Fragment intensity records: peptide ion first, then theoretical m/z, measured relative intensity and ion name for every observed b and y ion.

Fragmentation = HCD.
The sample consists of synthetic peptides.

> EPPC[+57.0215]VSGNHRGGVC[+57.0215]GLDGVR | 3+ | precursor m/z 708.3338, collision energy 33
[948.949,1000] y18++
[770.874,960] y15++
[331.209,410] y3
[820.408,390] y16++
[900.423,310] y17++
[727.357,210] y14++
[175.119,140] y1
[989.483,100] y10
[641.825,90] y12++
[698.847,90] y13++
[446.236,60] y4
[776.372,40] y7
[227.103,30] b2
[573.296,30] y11++

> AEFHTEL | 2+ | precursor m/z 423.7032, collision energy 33
[132.102,1000] y1
[201.087,840] b2
[499.251,560] y4
[646.320,560] y5
[586.262,300] b5
[775.362,260] y6
[485.214,250] b4
[715.305,200] b6
[362.192,90] y3
[261.145,70] y2
[243.111,30] b4++
[348.155,20] b3

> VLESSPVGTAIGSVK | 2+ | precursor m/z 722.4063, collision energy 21
[928.546,1000] y10
[213.160,410] b2
[516.266,320] b5
[1102.610,270] y12
[342.202,240] b3
[1231.653,240] y13
[616.330,230] y13++
[732.425,200] y8
[1015.578,170] y11
[390.235,120] y4
[672.872,120] y14++
[429.234,110] b4
[464.777,90] y10++
[574.356,70] y6
[712.388,60] b7
[503.319,40] y5
[508.293,40] y11++
[675.404,40] y7
[147.113,30] y1
[831.493,30] y9
[1054.578,30] b11
[246.181,20] y2
[333.213,20] y3
[769.409,20] b8
[870.457,20] b9
[551.809,10] y12++
[613.319,10] b6
[941.494,10] b10

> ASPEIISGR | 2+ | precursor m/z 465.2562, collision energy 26
[386.222,1000] y7++
[545.341,130] y5
[771.436,110] y7
[432.257,90] y4
[674.383,60] y6
[319.172,40] y3
[159.076,30] b2
[429.738,30] y8++
[385.172,10] b4

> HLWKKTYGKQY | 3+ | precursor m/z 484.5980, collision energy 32
[182.081,1000] y1
[251.150,985] b2
[347.213,702] b5++
[479.269,522] b7++
[571.827,522] b9++
[437.230,254] b3
[495.256,239] y4
[601.322,239] y9++
[565.325,224] b4
[397.737,209] b6++
[635.856,179] b10++
[657.864,179] y10++
[658.320,164] y5
[759.367,149] y6
[310.140,134] y2
[438.235,119] y3
[444.235,90] y7++
[508.282,90] y8++
[507.780,60] b8++
[887.462,60] y7
[693.419,45] b5
[219.118,30] b3++
[329.663,30] y5++
[1015.557,30] y8
[283.166,15] b4++
[380.187,15] y6++

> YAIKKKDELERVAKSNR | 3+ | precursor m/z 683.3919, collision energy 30
[786.944,1000] y13++
[722.897,720] y12++
[850.992,550] y14++
[601.336,460] y10++
[235.108,400] b2
[658.849,280] y11++
[907.534,190] y15++
[536.815,140] y9++
[175.119,90] y1
[348.192,80] b3
[847.504,80] b7
[415.751,70] y7++
[604.382,70] b5
[674.394,50] y6
[687.891,40] b11++
[943.053,40] y16++
[575.326,30] y5
[476.287,20] b4
[480.273,20] y8++
[504.289,20] y4
[732.477,20] b6
[830.495,20] y7
[937.528,20] b16++
[976.546,20] b8
[376.194,10] y3
[772.943,10] b13++
[836.991,10] b14++
[1218.673,10] b10

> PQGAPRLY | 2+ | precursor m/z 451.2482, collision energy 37
[676.378,1000] y6
[804.436,720] y7
[548.319,310] y4
[226.119,170] b2
[182.081,90] y1
[619.356,90] y5
[451.266,80] y3
[283.140,70] b3
[274.663,60] y4++
[295.165,20] y2
[304.169,20] b6++
[354.177,20] b4

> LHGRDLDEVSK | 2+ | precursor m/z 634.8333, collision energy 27
[234.145,1000] y2
[1035.522,960] b9
[807.411,860] b7
[936.453,830] b8
[462.256,620] y4
[518.265,490] b9++
[561.781,480] b10++
[468.730,450] b8++
[578.291,440] y10++
[1018.516,420] y9
[147.113,380] y1
[251.150,370] b2
[333.213,350] y3
[1122.554,310] b10
[579.300,110] b5
[690.367,70] y6
[509.762,60] y9++
[692.384,50] b6
[308.172,30] b3